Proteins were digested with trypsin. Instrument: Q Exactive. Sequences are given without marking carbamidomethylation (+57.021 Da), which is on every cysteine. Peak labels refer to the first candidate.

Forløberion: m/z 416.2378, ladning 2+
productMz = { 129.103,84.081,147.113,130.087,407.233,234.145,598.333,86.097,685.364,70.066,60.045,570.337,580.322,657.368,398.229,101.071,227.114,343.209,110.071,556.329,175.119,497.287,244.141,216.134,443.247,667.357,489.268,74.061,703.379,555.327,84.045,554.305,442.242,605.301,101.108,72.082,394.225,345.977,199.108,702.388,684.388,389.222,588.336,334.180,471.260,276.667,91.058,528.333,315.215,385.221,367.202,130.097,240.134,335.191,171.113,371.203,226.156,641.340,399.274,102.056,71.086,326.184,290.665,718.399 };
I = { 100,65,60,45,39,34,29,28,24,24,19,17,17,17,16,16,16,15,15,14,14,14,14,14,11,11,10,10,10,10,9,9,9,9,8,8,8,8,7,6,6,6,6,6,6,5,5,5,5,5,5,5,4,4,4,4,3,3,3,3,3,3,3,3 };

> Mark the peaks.
147.113 y1 +K
234.145 y2 +S
335.191 y3 +T
588.336 y5 +PR
703.379 y6 +D
497.287 b4
598.333 b5 +T
685.364 b6 +S
129.103 y1-18
130.087 y1-17
570.337 y5-18
580.322 b5-18
290.665 b5-18^2
667.357 b6-18
334.180 b6-18^2
101.108 a1
216.134 a2
657.368 a6
407.233 p-18^2
442.242 internal PRTS
60.045 imm(S)
70.066 imm(P)
74.061 imm(T)
84.081 imm(K-17)

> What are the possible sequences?
KDPRTSK (90%)

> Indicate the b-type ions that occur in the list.
b4, b5 and b6.

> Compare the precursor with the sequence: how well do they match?
The theoretical value, m/z 416.2378, yields a relative error of 0.0 ppm.